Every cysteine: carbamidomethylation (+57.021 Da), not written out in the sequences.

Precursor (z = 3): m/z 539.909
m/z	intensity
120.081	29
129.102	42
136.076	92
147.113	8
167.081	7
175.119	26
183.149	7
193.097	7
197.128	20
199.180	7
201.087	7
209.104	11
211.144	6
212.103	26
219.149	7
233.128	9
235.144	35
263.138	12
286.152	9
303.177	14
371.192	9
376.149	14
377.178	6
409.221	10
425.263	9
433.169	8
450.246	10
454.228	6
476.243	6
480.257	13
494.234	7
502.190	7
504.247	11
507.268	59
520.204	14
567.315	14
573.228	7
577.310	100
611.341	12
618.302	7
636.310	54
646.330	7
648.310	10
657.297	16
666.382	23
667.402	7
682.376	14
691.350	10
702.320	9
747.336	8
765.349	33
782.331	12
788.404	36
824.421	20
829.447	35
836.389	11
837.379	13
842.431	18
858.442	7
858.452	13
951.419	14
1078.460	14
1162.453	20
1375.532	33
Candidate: YVSGPYDAEEGFQR
Probability correct: 0.99
Other contenders: none
Chemical formula: C72H100N18O25
Calculated mass: 1616.7107 Da
Bond coverage: 10 of 13
Precursor neutral mass: 1616.705 Da
Order not shown by the fragments: Y1-V2, S3-P5
Ion assignments: Imm-F (120.081), Imm-Y (136.076), y1 (175.119), a2 (235.144), b2 (263.138), y2-17 (286.152), y2 (303.177), internal PYD (376.149), internal GPYD (433.169), y3 (450.246), b5 (504.247), y4 (507.268), y5-18 (618.302), y5 (636.310), y6-18 (747.336), y6 (765.349), b7 (782.331), y7 (836.389), y8 (951.419)

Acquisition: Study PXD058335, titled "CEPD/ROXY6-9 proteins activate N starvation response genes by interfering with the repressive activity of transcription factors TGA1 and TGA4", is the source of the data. The sample comes from Arabidopsis thaliana. Experimental condition: strain: Col-0; material: root; treatment: biotin 150 µM, 1 h; extract: streptavidin pull-down of biotinylated proteins. Proteins were digested with trypsin. Mass spectrometer used: Q Exactive HF. The peak lists were processed by MaxQuant, which moves fragments of known charge to their 1+ m/z.